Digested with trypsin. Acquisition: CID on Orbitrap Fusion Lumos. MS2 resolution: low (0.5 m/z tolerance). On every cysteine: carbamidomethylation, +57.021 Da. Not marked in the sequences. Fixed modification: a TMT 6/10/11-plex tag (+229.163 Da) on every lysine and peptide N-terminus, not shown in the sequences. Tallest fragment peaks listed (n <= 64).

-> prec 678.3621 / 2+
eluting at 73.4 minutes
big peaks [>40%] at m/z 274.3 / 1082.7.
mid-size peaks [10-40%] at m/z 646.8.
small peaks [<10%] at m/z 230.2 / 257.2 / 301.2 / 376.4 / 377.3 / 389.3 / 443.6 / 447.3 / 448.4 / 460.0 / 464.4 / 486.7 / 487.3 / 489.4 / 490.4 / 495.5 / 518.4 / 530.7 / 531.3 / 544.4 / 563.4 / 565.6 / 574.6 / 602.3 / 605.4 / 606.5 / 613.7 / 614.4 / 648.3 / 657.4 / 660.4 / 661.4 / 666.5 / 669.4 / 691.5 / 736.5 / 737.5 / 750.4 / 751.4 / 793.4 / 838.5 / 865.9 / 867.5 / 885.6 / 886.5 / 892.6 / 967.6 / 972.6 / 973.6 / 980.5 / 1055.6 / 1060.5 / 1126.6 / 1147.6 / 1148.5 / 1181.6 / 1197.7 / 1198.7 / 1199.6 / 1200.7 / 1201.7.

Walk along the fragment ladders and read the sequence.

Since the precursor at m/z 678.3621 has charge 2+, its neutral mass is 1354.710 Da.

Series: y; read from: C-terminus; start: water plus a proton (19.018):
y2 274.3: +255.3 = tentatively R + V, order unknown
y3 389.3: +115.0 = D
y ion 793.4: +404.1 = a gap, left open
y ion 892.6: +99.2 = V
y ion 1055.6: +163.0 = Y
From: last y ion; to: whole peptide (MH+); difference: 300.1 = A with the terminal +229.16

We read the b series from the N-terminus, starting from a proton (1.007):
b1 301.2: +300.2 = A with the terminal +229.16
b2 464.4: +163.2 = Y
b3 563.4: +99.0 = V
b4 691.5: +128.1 = Q
b5 838.5: +147.0 = F
b6 967.6: +129.1 = E
b7 1082.7: +115.1 = D
b8 1181.6: +98.9 = V
From the end of the b ladder to the whole peptide (MH+, less water): 156.1 = R

The matching peptide is AYVQFEDVR; 1354.708 Da is its calculated mass.

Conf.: firm, 99%
Marked peaks: 274.3 y2, 389.3 y3, 793.4 y6, 892.6 y7, 1055.6 y8, 301.2 b1, 464.4 b2, 563.4 b3, 691.5 b4, 838.5 b5, 967.6 b6, 1082.7 b7, 1181.6 b8, 257.2 y2-NH3, 648.3 y5-NH3, 669.4 precursor-H2O^2